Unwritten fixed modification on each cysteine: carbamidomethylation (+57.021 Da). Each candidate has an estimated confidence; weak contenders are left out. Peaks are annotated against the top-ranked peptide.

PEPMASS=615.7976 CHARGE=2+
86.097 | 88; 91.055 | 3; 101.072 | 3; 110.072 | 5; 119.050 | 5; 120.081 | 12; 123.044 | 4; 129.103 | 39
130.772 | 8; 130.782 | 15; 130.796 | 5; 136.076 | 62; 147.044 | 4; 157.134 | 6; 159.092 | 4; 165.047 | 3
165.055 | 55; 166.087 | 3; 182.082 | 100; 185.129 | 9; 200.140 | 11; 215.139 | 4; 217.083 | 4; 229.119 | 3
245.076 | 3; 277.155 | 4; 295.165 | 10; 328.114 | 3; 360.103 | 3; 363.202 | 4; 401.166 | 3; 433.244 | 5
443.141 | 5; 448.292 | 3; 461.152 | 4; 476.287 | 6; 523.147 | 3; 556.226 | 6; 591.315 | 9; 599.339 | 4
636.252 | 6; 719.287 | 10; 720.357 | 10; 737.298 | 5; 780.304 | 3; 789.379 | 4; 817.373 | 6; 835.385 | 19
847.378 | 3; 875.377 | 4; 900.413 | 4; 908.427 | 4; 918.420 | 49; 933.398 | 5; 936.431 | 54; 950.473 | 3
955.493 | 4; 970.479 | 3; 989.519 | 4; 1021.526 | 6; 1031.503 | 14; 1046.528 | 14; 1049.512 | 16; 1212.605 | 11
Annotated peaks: 182.082 (y1) | 295.165 (y2) | 200.140 (b2) | 363.202 (b3) | 476.287 (b4) | 591.315 (b5) | 720.357 (b6) | 835.385 (b7) | 936.431 (b8) | 1049.512 (b9) | 277.155 (y2-18) | 737.298 (y6-18) | 817.373 (b7-18) | 918.420 (b8-18) | 1031.503 (b9-18) | 448.292 (a4) | 1021.526 (a9) | 215.139 (internal TI) | 217.083 (internal DT) | 229.119 (internal LD) | 245.076 (internal DE) | 360.103 (internal DED) | 461.152 (internal DEDT) | 86.097 (imm. L/I) | 136.076 (imm. Y)
Peptide call: AKYLDEDTIY
Assignment confidence: almost certain, 99%
Other possibilities: nothing close
Modified residues: none
Molecular formula: C56H83N11O20
Monoisotopic mass: 1229.5816 Da
Organism: Homo sapiens
Precursor neutral mass: 1229.581 Da
Stretches of unproven order: A1-K2

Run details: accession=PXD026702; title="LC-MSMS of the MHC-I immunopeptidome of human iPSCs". Biological source: Homo sapiens. The workflow contained no protease digestion step. The mass spectrometer was Q Exactive HF.